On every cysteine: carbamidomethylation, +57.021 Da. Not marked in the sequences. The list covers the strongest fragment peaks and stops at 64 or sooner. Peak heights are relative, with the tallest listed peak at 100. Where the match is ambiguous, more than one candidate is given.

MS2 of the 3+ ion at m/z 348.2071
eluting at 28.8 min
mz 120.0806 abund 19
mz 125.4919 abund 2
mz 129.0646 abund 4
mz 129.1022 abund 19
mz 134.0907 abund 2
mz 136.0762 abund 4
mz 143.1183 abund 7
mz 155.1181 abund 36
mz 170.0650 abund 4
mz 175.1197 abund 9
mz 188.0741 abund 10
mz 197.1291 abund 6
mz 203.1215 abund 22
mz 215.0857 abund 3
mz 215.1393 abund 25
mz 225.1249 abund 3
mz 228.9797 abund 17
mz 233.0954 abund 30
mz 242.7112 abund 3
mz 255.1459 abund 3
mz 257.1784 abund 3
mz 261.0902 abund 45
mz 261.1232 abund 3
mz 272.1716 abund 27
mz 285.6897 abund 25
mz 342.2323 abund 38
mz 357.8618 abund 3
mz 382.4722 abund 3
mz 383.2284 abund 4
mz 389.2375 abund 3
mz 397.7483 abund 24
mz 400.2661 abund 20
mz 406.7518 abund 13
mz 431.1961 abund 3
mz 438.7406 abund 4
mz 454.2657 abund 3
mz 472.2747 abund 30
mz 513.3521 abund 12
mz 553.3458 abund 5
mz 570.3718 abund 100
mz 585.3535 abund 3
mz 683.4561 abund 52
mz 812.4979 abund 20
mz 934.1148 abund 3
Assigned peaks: y1 (175.1197); a2 (203.1215); int(ME-CO) (233.0954); y2-NH3 (255.1459); y4 2+ (257.1784); int(ME) (261.0902); y2 (272.1716); y5 2+ (285.6897); y6 2+ (342.2323); y7-H2O 2+ (397.7483); y3 (400.2661); y7 2+ (406.7518); int(MEIG) (431.1961); y8 2+ (472.2747); y4 (513.3521); y5-NH3 (553.3458); y5 (570.3718); y6 (683.4561); y7 (812.4979)
Proposed peptides:
* VMEIGLKPR (99%)
PTMs: none
Calculated mass: 1041.6005 Da
Explained intensity: 71%
Bond coverage: 8 of 8
Order not shown by the fragments: none

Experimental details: The sample: organism: Metallosphaera javensis and Candidatus Micrarchaeota ARM-1; material: whole cells; treatment: co-culture with symbiont ARM-1. The peptides come from proteins digested with trypsin. Spectra were acquired by HCD fragmentation; the instrument was Orbitrap Exploris 480.